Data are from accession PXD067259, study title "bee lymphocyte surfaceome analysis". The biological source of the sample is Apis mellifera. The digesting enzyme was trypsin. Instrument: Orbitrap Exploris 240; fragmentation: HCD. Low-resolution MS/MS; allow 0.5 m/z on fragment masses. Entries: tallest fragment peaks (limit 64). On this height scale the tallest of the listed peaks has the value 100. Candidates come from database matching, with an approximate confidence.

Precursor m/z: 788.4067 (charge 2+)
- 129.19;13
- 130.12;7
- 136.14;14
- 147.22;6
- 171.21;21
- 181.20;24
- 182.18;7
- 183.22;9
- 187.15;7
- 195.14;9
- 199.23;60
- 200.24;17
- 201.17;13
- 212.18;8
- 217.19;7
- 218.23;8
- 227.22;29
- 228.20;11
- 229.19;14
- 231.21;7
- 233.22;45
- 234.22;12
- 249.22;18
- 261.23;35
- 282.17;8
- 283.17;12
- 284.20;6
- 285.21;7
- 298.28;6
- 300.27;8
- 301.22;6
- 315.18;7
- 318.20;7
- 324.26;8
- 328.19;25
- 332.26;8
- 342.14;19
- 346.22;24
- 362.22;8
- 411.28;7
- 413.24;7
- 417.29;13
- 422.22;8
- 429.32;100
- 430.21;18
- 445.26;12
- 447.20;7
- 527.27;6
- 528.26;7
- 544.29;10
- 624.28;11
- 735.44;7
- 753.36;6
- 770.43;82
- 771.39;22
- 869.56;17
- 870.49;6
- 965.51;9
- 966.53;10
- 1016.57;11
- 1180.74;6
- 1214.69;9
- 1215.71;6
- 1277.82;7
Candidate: LFTPTFVPEDPNAK - 99%
Modified residues: none
Molecular formula: C74H110N16O22
Theoretical neutral mass: 1574.7981 Da
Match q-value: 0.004
From protein: Large ribosomal subunit protein mL62 (410376, A0A7M7R6B6)
Species: Apis mellifera
Order not shown by the fragments: L1-F2, P4-T5, P8-E9
Peak assignments:
- 129.19;13 (y1-H2O)
- 130.12;7 (unassigned)
- 136.14;14 (unassigned)
- 147.22;6 (y1)
- 171.21;21 (unassigned)
- 181.20;24 (unassigned)
- 182.18;7 (unassigned)
- 183.22;9 (unassigned)
- 187.15;7 (unassigned)
- 195.14;9 (unassigned)
- 199.23;60 (unassigned)
- 200.24;17 (unassigned)
- 201.17;13 (unassigned)
- 212.18;8 (unassigned)
- 217.19;7 (unassigned)
- 218.23;8 (y2)
- 227.22;29 (unassigned)
- 228.20;11 (unassigned)
- 229.19;14 (unassigned)
- 231.21;7 (unassigned)
- 233.22;45 (a2)
- 234.22;12 (unassigned)
- 249.22;18 (unassigned)
- 261.23;35 (b2)
- 282.17;8 (unassigned)
- 283.17;12 (unassigned)
- 284.20;6 (unassigned)
- 285.21;7 (unassigned)
- 298.28;6 (unassigned)
- 300.27;8 (unassigned)
- 301.22;6 (unassigned)
- 315.18;7 (y3-NH3)
- 318.20;7 (unassigned)
- 324.26;8 (unassigned)
- 328.19;25 (unassigned)
- 332.26;8 (y3)
- 342.14;19 (unassigned)
- 346.22;24 (unassigned)
- 362.22;8 (b3)
- 411.28;7 (y4-H2O)
- 413.24;7 (unassigned)
- 417.29;13 (unassigned)
- 422.22;8 (unassigned)
- 429.32;100 (y4)
- 430.21;18 (y4 iso1)
- 445.26;12 (unassigned)
- 447.20;7 (unassigned)
- 527.27;6 (y5-NH3)
- 528.26;7 (unassigned)
- 544.29;10 (y5)
- 624.28;11 (unassigned)
- 735.44;7 (unassigned)
- 753.36;6 (y7-NH3)
- 770.43;82 (y7)
- 771.39;22 (y7 iso1)
- 869.56;17 (y8)
- 870.49;6 (y8 iso1)
- 965.51;9 (unassigned)
- 966.53;10 (unassigned)
- 1016.57;11 (y9)
- 1180.74;6 (unassigned)
- 1214.69;9 (y11)
- 1215.71;6 (y11 iso1)
- 1277.82;7 (unassigned)